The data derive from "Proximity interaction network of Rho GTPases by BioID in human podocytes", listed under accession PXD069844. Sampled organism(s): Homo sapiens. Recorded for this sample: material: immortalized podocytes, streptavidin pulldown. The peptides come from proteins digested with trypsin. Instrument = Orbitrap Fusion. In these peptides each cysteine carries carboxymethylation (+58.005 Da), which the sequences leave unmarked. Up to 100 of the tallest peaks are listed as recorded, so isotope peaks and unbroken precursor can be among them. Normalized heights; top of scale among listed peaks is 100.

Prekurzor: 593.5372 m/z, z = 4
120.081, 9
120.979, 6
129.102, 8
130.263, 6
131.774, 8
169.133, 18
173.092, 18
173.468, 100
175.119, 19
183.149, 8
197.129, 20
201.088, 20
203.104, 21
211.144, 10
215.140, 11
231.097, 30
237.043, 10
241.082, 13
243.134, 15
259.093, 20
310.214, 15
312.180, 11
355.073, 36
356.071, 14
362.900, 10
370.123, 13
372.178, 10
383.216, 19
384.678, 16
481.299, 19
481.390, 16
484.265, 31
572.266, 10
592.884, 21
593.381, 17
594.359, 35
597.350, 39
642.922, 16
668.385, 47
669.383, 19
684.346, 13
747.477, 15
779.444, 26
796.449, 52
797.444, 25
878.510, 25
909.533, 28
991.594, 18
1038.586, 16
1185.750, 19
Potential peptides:
1. TELEETTAEAEEEIQALTAHR (very high)
Intensity explained: 35%; Backbone bonds with an ion: 11 of 20; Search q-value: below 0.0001; From protein: Citron Rho-interacting kinase (CIT, O14578); Protein's organism: Homo sapiens
Fragment matches:
  175.119 y1
  203.104 a2
  231.097 b2
  312.180 y2
  372.178 int. ELE
  383.216 y3
  484.265 y4
  597.350 y5
  668.385 y6
  669.383 y6 iso1
  684.346 y12(2+)
  796.449 y7
  909.533 y8
  1038.586 y9